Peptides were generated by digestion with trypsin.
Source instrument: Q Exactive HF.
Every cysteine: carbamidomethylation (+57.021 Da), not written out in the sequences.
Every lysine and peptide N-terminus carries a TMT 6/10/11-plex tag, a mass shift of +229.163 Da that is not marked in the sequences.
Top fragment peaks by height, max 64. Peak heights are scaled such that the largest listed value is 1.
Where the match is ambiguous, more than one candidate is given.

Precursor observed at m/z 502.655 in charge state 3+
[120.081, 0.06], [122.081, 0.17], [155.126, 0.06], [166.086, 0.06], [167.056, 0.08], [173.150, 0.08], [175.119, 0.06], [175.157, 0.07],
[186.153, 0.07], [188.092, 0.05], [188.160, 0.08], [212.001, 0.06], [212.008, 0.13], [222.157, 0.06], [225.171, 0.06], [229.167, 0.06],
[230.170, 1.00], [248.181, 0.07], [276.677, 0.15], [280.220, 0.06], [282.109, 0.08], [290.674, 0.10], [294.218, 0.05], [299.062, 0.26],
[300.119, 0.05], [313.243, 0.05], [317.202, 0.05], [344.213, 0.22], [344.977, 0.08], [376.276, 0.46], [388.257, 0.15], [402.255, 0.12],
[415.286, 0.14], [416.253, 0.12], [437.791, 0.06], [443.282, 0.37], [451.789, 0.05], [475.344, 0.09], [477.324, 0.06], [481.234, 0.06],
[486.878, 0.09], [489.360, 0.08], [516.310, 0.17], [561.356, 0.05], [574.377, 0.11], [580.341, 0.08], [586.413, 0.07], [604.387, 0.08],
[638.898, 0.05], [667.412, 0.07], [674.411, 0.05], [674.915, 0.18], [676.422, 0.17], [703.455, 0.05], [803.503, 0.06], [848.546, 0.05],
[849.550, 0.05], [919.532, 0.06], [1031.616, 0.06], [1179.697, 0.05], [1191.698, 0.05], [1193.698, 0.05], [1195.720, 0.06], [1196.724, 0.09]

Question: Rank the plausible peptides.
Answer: {"KSEVEVK": 0.95}

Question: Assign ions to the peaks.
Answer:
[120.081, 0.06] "unknown", [122.081, 0.17] "unknown", [155.126, 0.06] "unknown", [166.086, 0.06] "unknown", [167.056, 0.08] "unknown", [173.150, 0.08] "unknown", [175.119, 0.06] "unknown", [175.157, 0.07] "unknown",
[186.153, 0.07] "unknown", [188.092, 0.05] "unknown", [188.160, 0.08] "unknown", [212.001, 0.06] "unknown", [212.008, 0.13] "unknown", [222.157, 0.06] "unknown", [225.171, 0.06] "unknown", [229.167, 0.06] "unknown",
[230.170, 1.00] "intact tag", [248.181, 0.07] "unknown", [276.677, 0.15] "unknown", [280.220, 0.06] "unknown", [282.109, 0.08] "unknown", [290.674, 0.10] "unknown", [294.218, 0.05] "b1^2+", [299.062, 0.26] "unknown",
[300.119, 0.05] "unknown", [313.243, 0.05] "unknown", [317.202, 0.05] "unknown", [344.213, 0.22] "unknown", [344.977, 0.08] "unknown", [376.276, 0.46] "y1", [388.257, 0.15] "unknown", [402.255, 0.12] "b3^2+",
[415.286, 0.14] "unknown", [416.253, 0.12] "unknown", [437.791, 0.06] "unknown", [443.282, 0.37] "unknown", [451.789, 0.05] "b4^2+", [475.344, 0.09] "y2", [477.324, 0.06] "unknown", [481.234, 0.06] "unknown",
[486.878, 0.09] "unknown", [489.360, 0.08] "unknown", [516.310, 0.17] "b5^2+", [561.356, 0.05] "unknown", [574.377, 0.11] "unknown", [580.341, 0.08] "unknown", [586.413, 0.07] "unknown", [604.387, 0.08] "y3",
[638.898, 0.05] "unknown", [667.412, 0.07] "unknown", [674.411, 0.05] "unknown", [674.915, 0.18] "unknown", [676.422, 0.17] "unknown", [703.455, 0.05] "y4", [803.503, 0.06] "b3", [848.546, 0.05] "unknown",
[849.550, 0.05] "unknown", [919.532, 0.06] "y6", [1031.616, 0.06] "b5", [1179.697, 0.05] "unknown", [1191.698, 0.05] "unknown", [1193.698, 0.05] "unknown", [1195.720, 0.06] "unknown", [1196.724, 0.09] "unknown"

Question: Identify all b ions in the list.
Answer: b1, b3, b4 and b5.

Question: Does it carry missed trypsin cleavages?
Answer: Total missed: 1 (after K1).